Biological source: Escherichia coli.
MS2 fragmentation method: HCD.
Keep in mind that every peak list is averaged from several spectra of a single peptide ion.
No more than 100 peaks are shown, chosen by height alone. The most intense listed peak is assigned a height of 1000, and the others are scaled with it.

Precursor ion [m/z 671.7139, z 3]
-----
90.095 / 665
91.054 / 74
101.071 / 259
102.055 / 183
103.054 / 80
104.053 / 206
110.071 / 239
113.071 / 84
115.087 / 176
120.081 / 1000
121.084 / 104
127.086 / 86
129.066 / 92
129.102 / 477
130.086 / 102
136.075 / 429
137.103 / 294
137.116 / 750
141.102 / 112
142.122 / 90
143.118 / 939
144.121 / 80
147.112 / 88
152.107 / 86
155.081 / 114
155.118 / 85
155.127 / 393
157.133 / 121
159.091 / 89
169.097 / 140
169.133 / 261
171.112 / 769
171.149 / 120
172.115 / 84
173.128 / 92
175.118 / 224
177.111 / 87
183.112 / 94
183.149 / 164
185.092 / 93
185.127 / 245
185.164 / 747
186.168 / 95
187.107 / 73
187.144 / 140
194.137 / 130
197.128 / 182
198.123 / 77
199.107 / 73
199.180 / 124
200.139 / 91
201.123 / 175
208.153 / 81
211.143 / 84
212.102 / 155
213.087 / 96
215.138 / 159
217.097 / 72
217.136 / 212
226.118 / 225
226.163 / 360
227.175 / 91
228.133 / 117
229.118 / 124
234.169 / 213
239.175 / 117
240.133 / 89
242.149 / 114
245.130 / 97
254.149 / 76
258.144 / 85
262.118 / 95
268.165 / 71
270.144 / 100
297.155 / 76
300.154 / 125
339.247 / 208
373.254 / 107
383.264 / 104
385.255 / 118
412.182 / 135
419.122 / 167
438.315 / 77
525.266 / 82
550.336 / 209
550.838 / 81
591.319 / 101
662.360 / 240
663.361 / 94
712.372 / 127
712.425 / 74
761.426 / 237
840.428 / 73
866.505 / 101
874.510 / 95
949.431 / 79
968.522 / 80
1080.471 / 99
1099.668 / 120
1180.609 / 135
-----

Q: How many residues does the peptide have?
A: It has 19 residues.

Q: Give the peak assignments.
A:
ion	m/z
immonium E	102.055
immonium M	104.053
y1-H2O	137.116
a2	143.118
a2 iso1	144.121
y1	155.127
b2	171.112
b2 iso1	172.115
y2-H2O	208.153
y2	226.163
int DLA	300.154
y3	339.247
b4	383.264
int MGDD	419.122
y4	438.315
y10^2	550.336
y10^2 iso1	550.838
int PK(+8.01)EDL	591.319
int PK(+8.01)EDLA	662.360
int PK(+8.01)EDLA iso1	663.361
y8	866.505
y10	1099.668

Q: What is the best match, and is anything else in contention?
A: AVIVIMGDDPK(+8.01)EDLAVLAK(+8.01) (high)

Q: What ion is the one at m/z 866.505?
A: At m/z 866.505: y8, corresponding to the last 8 residues (EDLAVLAK), charge 1+.

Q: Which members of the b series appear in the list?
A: b2 and b4.

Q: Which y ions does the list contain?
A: y1, y2, y3, y4, y8 and y10.